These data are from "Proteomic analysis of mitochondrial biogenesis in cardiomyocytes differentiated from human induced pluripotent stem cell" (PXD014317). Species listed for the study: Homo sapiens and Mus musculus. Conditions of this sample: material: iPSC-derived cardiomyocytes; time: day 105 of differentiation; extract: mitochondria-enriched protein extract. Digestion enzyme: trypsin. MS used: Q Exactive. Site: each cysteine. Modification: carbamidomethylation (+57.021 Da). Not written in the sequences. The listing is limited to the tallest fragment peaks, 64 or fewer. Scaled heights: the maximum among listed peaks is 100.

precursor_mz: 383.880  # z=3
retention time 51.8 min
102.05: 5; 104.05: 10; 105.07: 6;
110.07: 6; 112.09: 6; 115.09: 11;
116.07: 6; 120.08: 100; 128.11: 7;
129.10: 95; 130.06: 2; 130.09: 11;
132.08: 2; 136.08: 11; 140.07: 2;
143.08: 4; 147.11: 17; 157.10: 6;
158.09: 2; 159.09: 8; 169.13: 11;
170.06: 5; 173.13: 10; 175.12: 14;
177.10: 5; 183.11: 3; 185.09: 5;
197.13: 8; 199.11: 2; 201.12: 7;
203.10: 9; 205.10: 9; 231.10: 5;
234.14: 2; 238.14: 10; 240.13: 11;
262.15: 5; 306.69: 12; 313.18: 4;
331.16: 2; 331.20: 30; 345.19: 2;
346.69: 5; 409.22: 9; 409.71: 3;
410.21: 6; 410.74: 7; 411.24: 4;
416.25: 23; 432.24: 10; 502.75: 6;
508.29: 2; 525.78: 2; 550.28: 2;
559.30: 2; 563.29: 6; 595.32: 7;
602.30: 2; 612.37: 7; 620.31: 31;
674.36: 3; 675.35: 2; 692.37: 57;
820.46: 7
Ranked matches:
1) VTEKPSVFSR (prob. 99%)
Modified residues: none | Cleavages seen: 9 of 9 | Source protein: Obscurin (OBSCN, Q5VST9) | Protein positions: 3091-3100 | Species: Homo sapiens
What each peak is: 175.12: y1, 262.15: y2, 409.22: y3, 508.29: y4, 595.32: y5, 692.37: y6, 346.69: y6++, 820.46: y7, 410.74: y7++, 525.78: y9++, 201.12: b2, 158.09: y1-NH3, 674.36: y6-H2O, 675.35: y6-NH3, 183.11: b2-H2O, 173.13: a2, 313.18: int(KPS), 102.05: imm(E), 112.09: imm(R-NH3), 120.08: imm(F)